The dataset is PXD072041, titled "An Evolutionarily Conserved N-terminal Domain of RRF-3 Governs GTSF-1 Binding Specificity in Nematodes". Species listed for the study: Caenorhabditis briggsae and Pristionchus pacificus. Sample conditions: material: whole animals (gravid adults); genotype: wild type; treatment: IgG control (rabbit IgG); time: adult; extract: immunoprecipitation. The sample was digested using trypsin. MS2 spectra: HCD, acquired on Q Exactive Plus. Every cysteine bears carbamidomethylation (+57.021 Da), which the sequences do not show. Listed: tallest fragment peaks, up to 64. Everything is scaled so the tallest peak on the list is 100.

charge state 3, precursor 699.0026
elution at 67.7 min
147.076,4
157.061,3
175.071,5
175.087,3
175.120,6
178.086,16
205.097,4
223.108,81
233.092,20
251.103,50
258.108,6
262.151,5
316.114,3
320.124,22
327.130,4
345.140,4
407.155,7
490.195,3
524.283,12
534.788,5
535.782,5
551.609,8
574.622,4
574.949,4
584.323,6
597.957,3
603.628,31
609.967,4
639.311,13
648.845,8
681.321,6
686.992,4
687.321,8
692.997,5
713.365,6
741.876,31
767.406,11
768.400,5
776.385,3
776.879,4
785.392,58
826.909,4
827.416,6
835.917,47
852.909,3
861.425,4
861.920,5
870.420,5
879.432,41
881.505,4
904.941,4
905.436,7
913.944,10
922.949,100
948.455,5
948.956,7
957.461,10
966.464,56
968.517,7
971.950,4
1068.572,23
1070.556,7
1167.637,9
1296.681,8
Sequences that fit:
1. YSSSTSGEEVTSLKDYVSR	99%
Mods: none | Theoretical neutral mass: 2093.9753 Da | Precursor mass error: +5.1 ppm | Bond coverage: 15 of 18 | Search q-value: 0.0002 | Taxon: Pristionchus pacificus
Assigned peaks:
147.076,4 "int SS-CO"
157.061,3 "int SS-H2O"
175.071,5 "int SS"
175.087,3 "?"
175.120,6 "y1"
178.086,16 "?"
205.097,4 "?"
223.108,81 "a2"
233.092,20 "b2-H2O"
251.103,50 "b2"
258.108,6 "?"
262.151,5 "y2"
316.114,3 "int GEE"
320.124,22 "b3-H2O"
327.130,4 "?"
345.140,4 "?"
407.155,7 "b4-H2O"
490.195,3 "?"
524.283,12 "y4"
534.788,5 "y9++"
535.782,5 "?"
551.609,8 "?"
574.622,4 "?"
574.949,4 "?"
584.323,6 "y10++"
597.957,3 "?"
603.628,31 "?"
609.967,4 "?"
639.311,13 "y5"
648.845,8 "y11++"
681.321,6 "?"
686.992,4 "?"
687.321,8 "?"
692.997,5 "parent-H2O+++"
713.365,6 "y12++"
741.876,31 "y13++"
767.406,11 "y6"
768.400,5 "?"
776.385,3 "y14-H2O++"
776.879,4 "y14-NH3++"
785.392,58 "y14++"
826.909,4 "y15-H2O++"
827.416,6 "y15-H2O++ iso1"
835.917,47 "y15++"
852.909,3 "?"
861.425,4 "?"
861.920,5 "?"
870.420,5 "y16-H2O++"
879.432,41 "y16++"
881.505,4 "?"
904.941,4 "?"
905.436,7 "?"
913.944,10 "y17-H2O++"
922.949,100 "y17++"
948.455,5 "?"
948.956,7 "?"
957.461,10 "y18-H2O++"
966.464,56 "y18++"
968.517,7 "?"
971.950,4 "?"
1068.572,23 "y9"
1070.556,7 "?"
1167.637,9 "y10"
1296.681,8 "y11"